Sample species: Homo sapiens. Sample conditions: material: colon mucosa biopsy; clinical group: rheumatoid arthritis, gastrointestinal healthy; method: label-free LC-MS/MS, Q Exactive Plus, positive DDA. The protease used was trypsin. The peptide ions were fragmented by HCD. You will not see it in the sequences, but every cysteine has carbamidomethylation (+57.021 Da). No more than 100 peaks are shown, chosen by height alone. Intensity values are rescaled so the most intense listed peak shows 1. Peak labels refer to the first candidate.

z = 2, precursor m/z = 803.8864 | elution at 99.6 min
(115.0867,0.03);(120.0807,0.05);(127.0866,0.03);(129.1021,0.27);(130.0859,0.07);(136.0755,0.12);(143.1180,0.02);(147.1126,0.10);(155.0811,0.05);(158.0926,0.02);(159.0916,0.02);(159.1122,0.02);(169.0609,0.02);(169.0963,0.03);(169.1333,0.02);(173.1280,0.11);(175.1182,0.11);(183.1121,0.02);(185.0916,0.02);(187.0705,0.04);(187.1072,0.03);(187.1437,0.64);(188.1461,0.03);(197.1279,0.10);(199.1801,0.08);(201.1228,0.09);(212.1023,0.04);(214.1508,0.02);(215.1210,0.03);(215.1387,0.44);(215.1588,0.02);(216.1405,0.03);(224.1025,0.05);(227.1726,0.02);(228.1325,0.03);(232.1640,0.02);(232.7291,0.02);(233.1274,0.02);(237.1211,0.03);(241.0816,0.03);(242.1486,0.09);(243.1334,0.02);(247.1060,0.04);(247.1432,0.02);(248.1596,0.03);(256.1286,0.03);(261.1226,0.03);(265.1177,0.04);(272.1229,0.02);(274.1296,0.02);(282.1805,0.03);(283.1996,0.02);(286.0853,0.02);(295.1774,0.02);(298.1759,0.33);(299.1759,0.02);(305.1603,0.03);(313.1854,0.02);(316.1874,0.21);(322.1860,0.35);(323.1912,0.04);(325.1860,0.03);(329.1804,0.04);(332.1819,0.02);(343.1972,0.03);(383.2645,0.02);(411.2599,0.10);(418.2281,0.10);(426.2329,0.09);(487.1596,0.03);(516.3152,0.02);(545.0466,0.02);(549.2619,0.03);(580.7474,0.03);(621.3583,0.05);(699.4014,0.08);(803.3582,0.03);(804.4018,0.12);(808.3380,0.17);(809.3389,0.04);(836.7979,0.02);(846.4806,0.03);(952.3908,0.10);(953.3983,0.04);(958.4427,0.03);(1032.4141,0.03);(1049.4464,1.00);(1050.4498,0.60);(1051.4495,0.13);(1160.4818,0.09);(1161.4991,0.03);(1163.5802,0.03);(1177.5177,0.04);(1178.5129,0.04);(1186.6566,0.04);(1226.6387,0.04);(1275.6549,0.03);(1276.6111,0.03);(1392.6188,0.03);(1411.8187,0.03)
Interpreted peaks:
175.1182 → y1 +R
322.1860 → y2 +F
808.3380 → y6
952.3908 → y8 +GS
1049.4464 → y9 +P
1177.5177 → y10 +Q
215.1387 → b2 +TI
316.1874 → b3 +T
158.0926 → y1-NH3
305.1603 → y2-NH3
1032.4141 → y9-NH3
1160.4818 → y10-NH3
580.7474 → y10-NH3^2+
197.1279 → b2-H2O
298.1759 → b3-H2O
411.2599 → b4-H2O
187.1437 → a2
127.0866 → int(PG-CO)
155.0811 → int(PG)
185.0916 → int(SP)
242.1486 → int(LQ)
325.1860 → int(TLQ-H2O)
343.1972 → int(TLQ)
487.1596 → int(PCND)
120.0807 → Imm-F
188.1461 → a2 M+1
216.1405 → b2 M+1
299.1759 → b3-H2O M+1
323.1912 → y2 M+1
809.3389 → y6 M+1
953.3983 → y8 M+1
1050.4498 → y9 M+1
1051.4495 → y9 M+2
1178.5129 → y10 M+1
Proposed sequence: TITLQPGSPCNDFR with an M+1 precursor
ID confidence: high, 90%
Modifications: only the fixed ones
Chemical formula: C68H108N20O23S
Calculated mass: 1604.7617 Da
Matched intensity: 65%
Precursor neutral mass: 1605.758 Da (M+1 peak)